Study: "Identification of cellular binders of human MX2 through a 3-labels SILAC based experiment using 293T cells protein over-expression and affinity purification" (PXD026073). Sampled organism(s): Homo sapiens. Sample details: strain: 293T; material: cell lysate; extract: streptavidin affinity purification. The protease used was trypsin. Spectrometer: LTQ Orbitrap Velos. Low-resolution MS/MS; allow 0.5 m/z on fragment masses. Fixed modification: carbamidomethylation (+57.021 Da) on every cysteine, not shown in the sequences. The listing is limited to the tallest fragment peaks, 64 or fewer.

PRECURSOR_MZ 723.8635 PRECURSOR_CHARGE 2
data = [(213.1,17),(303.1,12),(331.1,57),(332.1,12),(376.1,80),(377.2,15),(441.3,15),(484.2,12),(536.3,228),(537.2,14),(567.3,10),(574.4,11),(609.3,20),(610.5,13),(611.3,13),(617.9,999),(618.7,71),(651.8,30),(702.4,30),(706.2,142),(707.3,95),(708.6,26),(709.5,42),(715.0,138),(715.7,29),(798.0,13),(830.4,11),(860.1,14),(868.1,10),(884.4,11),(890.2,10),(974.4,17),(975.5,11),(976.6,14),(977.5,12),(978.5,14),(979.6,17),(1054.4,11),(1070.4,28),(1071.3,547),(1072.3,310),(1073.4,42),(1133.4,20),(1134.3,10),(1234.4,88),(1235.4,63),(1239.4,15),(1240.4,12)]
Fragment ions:
y9	1071.3
y9++	536.3
y10	1234.4
y10++	617.9
b3	376.1
b6	702.4
precursor-H2O++	715.0
b3 isotope	377.2
y9 isotope	1072.3
y10 isotope	1235.4
Call: VLYPNDNFFEGK[Label:2H(4)]
Chance of being right: 99%
Formula: C68H91[2H]4N15O20 | Calculated mass: 1445.7129 Da | Matched intensity: 73% | Bonds covered: 3 of 11 | Measured neutral mass: 1445.712 Da